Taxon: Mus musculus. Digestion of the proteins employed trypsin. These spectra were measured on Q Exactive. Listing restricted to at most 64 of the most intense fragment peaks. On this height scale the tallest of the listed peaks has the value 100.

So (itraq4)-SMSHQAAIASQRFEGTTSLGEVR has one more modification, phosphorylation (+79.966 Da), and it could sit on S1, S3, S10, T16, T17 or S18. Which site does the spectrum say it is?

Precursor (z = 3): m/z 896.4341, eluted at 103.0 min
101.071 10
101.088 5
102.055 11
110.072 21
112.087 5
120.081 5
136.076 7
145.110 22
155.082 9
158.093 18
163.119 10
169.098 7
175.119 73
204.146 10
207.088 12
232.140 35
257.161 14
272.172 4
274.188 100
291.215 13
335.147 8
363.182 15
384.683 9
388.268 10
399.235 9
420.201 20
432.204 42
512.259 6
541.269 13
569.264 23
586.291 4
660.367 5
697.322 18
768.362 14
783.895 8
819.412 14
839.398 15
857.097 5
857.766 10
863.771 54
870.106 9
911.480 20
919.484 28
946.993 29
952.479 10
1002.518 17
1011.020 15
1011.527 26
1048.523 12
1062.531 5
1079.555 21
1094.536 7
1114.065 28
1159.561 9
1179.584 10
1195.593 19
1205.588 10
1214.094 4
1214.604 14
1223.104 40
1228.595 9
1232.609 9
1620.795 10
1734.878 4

Localized to S3: (itraq4)-SMS(ph)HQAAIASQRFEGTTSLGEVR. Agreement with b_1 at 232.140 and b_2 at 363.182 is found for S3 but not for S1. A fit to y_17^2 at 911.480, y_18^2 at 946.993 and y_20^2 at 1079.555 is obtained with S3 and not with S10. Looking at y_9 at 919.484, y_18^2 at 946.993 and y_20^2 at 1079.555, the match is with S3, not with T16.

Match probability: 99%
Peaks accounted for:
mz,ion
101.071,Imm-Q
102.055,Imm-E
110.072,Imm-H
112.087,Imm-R-NH3
120.081,Imm-F
145.110,tag ion
158.093,y_1-NH3
175.119,y_1
204.146,a_1
232.140,b_1
257.161,y_2-NH3
274.188,y_2
363.182,b_2
384.683,b_6-H3PO4^2
420.201,b_7-H3PO4^2
432.204,b_3-H3PO4
512.259,b_9-H3PO4^2
569.264,b_4-H3PO4
660.367,y_6
697.322,b_5-H3PO4
768.362,b_6-H3PO4
783.895,y_14^2
819.412,y_15^2
839.398,b_7-H3PO4
863.771,precursor-H3PO4^3
911.480,y_17^2
919.484,y_9
946.993,y_18^2
952.479,b_8-H3PO4
1002.518,y_19-NH3^2
1011.020,y_19^2
1011.527,y_19^2 isotope
1048.523,y_10
1079.555,y_20^2
1114.065,y_21-H3PO4^2
1179.584,y_22-H3PO4^2
1195.593,y_11
1620.795,y_15-NH3